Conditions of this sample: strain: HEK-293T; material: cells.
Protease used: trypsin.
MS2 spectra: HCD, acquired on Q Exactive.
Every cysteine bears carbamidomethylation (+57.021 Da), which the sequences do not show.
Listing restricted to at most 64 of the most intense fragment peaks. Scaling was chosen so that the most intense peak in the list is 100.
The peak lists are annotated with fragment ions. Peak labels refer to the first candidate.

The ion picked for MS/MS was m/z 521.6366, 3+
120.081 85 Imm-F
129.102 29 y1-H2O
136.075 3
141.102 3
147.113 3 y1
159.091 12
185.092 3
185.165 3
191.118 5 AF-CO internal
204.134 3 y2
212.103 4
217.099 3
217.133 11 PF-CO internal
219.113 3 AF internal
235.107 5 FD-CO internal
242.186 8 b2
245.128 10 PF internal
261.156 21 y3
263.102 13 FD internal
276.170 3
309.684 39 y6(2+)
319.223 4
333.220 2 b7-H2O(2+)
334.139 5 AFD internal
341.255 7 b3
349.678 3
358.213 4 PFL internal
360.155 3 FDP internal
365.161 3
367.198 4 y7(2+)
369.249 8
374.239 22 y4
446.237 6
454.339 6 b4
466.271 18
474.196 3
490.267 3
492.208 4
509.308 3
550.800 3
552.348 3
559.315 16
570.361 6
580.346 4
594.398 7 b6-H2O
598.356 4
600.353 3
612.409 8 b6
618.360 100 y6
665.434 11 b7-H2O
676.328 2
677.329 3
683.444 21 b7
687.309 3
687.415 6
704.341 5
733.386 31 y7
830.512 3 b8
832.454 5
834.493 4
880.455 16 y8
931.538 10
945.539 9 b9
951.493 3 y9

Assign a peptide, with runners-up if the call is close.
LKVLGTAFDPFLGGK
Reliability: very high, 99%

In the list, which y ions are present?
y1, y2, y3, y4, y6, y7, y8 and y9.

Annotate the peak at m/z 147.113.
Assignment for m/z 147.113: y1, i.e. the last residue (K), charge 1+.